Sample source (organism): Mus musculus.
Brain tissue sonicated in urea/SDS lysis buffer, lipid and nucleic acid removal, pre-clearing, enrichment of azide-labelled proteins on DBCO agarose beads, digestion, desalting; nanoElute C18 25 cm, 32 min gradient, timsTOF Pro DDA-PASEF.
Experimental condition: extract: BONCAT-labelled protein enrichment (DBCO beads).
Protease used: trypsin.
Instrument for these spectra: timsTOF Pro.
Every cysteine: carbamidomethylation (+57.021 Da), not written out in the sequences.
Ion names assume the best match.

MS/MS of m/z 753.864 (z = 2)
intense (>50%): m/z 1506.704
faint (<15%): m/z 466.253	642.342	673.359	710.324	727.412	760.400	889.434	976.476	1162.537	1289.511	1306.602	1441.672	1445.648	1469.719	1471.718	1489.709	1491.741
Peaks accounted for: [(673.36, "y6+"), (760.40, "y7+"), (889.43, "y8+"), (976.48, "y9+"), (1162.54, "y11+"), (1306.60, "y13+"), (1506.70, "prec+")]
Candidates, best first: {"SLGSGESESESRPGK": "90%"}
Modified residues: none | Chemical formula: C59H99N19O27 | Theoretical neutral mass: 1505.6958 Da | Intensity explained: 84% | Protein match: Regulator of G-protein signaling 14 (Rgs14, P97492) | Protein's organism: Mus musculus